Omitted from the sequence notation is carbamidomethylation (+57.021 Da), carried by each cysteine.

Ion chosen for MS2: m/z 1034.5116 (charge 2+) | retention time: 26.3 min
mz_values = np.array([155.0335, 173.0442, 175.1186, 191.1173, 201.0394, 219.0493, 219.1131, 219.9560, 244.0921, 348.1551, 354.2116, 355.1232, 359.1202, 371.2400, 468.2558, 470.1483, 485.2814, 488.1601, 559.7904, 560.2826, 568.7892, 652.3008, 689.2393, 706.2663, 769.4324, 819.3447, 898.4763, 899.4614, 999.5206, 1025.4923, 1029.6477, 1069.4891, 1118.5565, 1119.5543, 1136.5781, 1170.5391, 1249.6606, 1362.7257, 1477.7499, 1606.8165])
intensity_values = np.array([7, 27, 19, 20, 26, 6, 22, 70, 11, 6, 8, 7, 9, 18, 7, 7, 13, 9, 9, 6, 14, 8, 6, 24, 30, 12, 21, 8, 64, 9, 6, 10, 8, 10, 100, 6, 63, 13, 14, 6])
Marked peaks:
- y1+, 175.1186
- a2+, 191.1173
- b2+, 219.1131
- int(EN), 244.0921
- b3+, 348.1551
- y3-NH3+, 354.2116
- int(NED), 359.1202
- y3+, 371.2400
- y4-NH3+, 468.2558
- y4+, 485.2814
- int(ENED), 488.1601
- y10-H2O++, 559.7904
- y10-NH3++, 560.2826
- y10++, 568.7892
- b6-NH3+, 689.2393
- b6+, 706.2663
- y7+, 769.4324
- b7+, 819.3447
- y8+, 898.4763
- y9+, 999.5206
- precursor-H2O++, 1025.4923
- b9+, 1069.4891
- y10-H2O+, 1118.5565
- y10-NH3+, 1119.5543
- y10+, 1136.5781
- b10+, 1170.5391
- y11+, 1249.6606
- y14+, 1606.8165
Interpretation: AFENEDIIHTEGNINPVR, probability 0.99
Modified residues: none | Elemental formula: C89H138N26O31 | Mass error: +3.1 ppm | Share of listed intensity explained: 73% | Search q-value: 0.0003 | Protein match: Obg-like ATPase 1 (PF3D7_0722400, Q8IBM9) | Residues: 125-142 | Observed mass: 2067.009 Da | Order taken from the database: A1-F2, E5-D6, G12-I14, P16-V17

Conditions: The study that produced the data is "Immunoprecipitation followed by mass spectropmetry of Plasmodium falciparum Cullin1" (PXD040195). Species: Plasmodium falciparum 3D7. Sample conditions: material: parasite lysate (asexual erythrocytic stages); genotype: GFP-expressing control; treatment: GFP-Trap immunoprecipitation; time: asynchronous culture; medium: RPMI 1640-albumax with human erythrocytes; extract: GFP-Trap eluate, in-gel tryptic digest. Peptides were produced with trypsin as the protease. Instrument = Q Exactive HF; fragmentation = HCD.